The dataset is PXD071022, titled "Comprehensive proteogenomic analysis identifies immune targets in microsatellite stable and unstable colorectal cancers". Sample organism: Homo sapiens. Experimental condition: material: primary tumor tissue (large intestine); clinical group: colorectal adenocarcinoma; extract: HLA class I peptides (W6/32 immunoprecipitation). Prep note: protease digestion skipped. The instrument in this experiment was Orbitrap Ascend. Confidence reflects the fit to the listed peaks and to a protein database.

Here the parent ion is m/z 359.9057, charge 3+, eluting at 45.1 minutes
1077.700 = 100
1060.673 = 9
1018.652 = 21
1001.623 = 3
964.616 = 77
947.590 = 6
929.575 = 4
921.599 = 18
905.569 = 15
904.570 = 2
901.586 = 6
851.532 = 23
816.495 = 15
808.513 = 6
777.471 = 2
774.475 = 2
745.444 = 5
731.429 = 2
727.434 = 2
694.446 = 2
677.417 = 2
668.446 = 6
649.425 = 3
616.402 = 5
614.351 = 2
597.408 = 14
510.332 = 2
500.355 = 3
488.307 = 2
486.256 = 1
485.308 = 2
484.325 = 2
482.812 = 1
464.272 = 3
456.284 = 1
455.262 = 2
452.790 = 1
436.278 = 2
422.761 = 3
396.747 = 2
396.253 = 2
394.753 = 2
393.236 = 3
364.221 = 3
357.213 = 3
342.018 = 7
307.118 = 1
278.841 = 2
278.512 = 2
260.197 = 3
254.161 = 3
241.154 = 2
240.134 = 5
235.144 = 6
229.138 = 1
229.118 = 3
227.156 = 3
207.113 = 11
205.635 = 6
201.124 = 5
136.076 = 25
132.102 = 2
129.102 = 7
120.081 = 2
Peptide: RPRAPVRLL, probability 99%
Modified residues: none; Calculated monoisotopic mass: 1076.6931 Da; Intensity explained: 38%; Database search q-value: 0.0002; Protein match: Maestro heat-like repeat-containing protein family member 6 (MROH6, A6NGR9); Protein positions: 470-478; Species: Homo sapiens; Neutral mass: 1076.695 Da; Residues whose order the peaks leave open: R7-L8
Fragment matches:
- 1077.700: precursor
- 921.599: y8
- 816.495: b7-NH3
- 597.408: y5
- 205.635: b3++
- 668.446: y6
- 929.575: b8-NH3
- 393.236: b3-NH3
- 464.272: b4-NH3
- 649.425: a6
- 500.355: y4
- 254.161: b2
- 132.102: y1
- 241.154: b4++
- 677.417: b6
- 904.570: y8-NH3
- 452.790: y8-NH3++